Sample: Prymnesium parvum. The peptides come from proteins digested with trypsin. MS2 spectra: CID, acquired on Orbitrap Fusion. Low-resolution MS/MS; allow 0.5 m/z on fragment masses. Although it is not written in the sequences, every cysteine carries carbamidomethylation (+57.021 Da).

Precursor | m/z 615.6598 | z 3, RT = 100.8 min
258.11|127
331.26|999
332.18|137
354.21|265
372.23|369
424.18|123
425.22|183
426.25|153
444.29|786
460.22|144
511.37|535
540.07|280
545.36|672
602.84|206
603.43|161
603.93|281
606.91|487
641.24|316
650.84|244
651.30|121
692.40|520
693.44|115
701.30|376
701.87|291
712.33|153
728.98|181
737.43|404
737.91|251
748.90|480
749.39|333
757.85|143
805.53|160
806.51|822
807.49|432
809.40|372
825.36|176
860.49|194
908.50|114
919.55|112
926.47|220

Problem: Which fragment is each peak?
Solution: 331.26 is y3; 354.21 is b4-H2O; 372.23 is b4; 444.29 is y4; 540.07 is b6; 545.36 is y5; 602.84 is y11(2+); 641.24 is b7; 650.84 is b13(2+); 692.40 is y6; 693.44 is y6 iso1; 701.30 is b14(2+); 712.33 is b8; 737.43 is y14(2+); 748.90 is b15-H2O(2+); 757.85 is b15(2+); 806.51 is y7 or b16(2+); 825.36 is b9; 908.50 is b10-H2O; 919.55 is y8; 926.47 is b10

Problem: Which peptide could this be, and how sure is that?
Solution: ADGQPATALTLNFTLPSK
Probability correct: 99%

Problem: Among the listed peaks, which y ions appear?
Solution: y3, y4, y5, y6, y8, y11 and y14.

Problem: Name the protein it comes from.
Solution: ATP synthase F1 complex delta/epsilon subunit N-terminal domain-containing protein (AB1Y20_002519, A0AB34JAM8), residues 28 to 45.

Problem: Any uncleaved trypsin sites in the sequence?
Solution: Zero missed sites.

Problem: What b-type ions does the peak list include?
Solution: b4, b6, b7, b8, b9, b10, b13, b14 and b15.